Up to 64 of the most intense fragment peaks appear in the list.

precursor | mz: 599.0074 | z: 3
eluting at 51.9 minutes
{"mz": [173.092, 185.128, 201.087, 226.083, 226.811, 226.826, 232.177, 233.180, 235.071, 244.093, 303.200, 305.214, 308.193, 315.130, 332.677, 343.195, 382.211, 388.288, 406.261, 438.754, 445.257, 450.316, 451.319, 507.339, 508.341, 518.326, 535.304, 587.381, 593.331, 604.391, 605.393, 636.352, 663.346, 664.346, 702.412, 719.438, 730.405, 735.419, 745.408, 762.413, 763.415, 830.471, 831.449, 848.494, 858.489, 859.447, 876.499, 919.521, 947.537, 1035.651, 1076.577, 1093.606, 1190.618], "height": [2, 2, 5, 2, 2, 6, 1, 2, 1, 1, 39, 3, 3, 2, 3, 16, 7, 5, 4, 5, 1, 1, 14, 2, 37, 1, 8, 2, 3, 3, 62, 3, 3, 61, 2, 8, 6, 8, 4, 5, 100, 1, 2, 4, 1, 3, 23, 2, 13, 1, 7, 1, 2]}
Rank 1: [TMTpro]-TEEVIAENPGK[TMTpro], secure, 99%
Formula: C66[13C]14H133N15[15N]4O26 | Monoisotopic mass: 1794.0020 Da | Cleavages seen: 10 of 10 | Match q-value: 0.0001 | Observed mass: 1794.000 Da | Order not fixed by the main ion series: none
Peaks accounted for: 173.09: AE-CO internal, 185.13: IA internal, 201.09: AE internal, 226.08: EN-H2O internal, 244.09: EN internal, 303.20: y3^2+, 305.21: tag ion, 315.13: AEN internal, 406.26: b1, 451.32: y1, 508.34: y2, 535.30: b2, 587.38: y3-H2O, 593.33: p-NH3^3+, 605.39: y3, 636.35: a3, 664.35: b3, 702.41: y4-NH3, 719.44: y4, 735.42: a4, 745.41: b4-H2O, 763.42: b4, 830.47: y5-H2O, 831.45: y5-NH3, 858.49: b5-H2O, 876.50: b5, 919.52: y6, 947.54: b6, 1076.58: b7, 1190.62: b8

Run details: Digestion enzyme: trypsin. Acquisition was done on Orbitrap Fusion Lumos.